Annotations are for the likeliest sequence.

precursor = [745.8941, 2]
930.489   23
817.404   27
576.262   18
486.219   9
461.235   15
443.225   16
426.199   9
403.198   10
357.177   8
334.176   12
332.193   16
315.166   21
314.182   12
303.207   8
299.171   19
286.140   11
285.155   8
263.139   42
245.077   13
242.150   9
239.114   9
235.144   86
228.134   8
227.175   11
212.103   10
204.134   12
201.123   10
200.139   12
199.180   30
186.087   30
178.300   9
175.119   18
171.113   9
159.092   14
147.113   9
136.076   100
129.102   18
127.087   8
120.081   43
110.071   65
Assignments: y_1 +K = 147.11, y_2 +G = 204.13, y_3 +Q = 332.19, y_4 +E = 461.24, y_5 +D = 576.26, y_8 +AGL = 817.40, y_9 +L = 930.49, b_2 +YV = 263.14, b_3 +A = 334.18, y_1-H2O = 129.10, y_3-H2O = 314.18, y_3-NH3 = 315.17, y_4-H2O = 443.23, a_2 = 235.14, internal VA = 171.11, internal AN = 186.09, internal IL-CO = 199.18, internal NI-CO = 200.14, internal IL = 227.18, internal NI = 228.13, internal LAG = 242.15, internal DE = 245.08, internal VAN = 285.16, internal GLD = 286.14, internal ANI = 299.17, internal AGLD = 357.18, internal LDEQ = 486.22, immonium Y = 136.08
Putative IDs:
  YVANILAGLDEQGK (confidence 99%)
Mods: none | Calculated monoisotopic mass: 1489.7777 Da | Cleavages seen: 9 of 13 | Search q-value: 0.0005 | Source protein: Proteasome subunit beta (O3P69_014914, A0AAW0TZX2) | Location: 123-136 | Taxon: Scylla paramamosain | Measured neutral mass: 1489.774 Da | Peptide ends: one end was not made by the enzyme

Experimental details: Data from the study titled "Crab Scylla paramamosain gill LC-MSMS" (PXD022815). Species of origin: Scylla paramamosain. The proteins were cleaved with trypsin. Mass spectrometer Orbitrap Fusion Lumos, fragmentation HCD.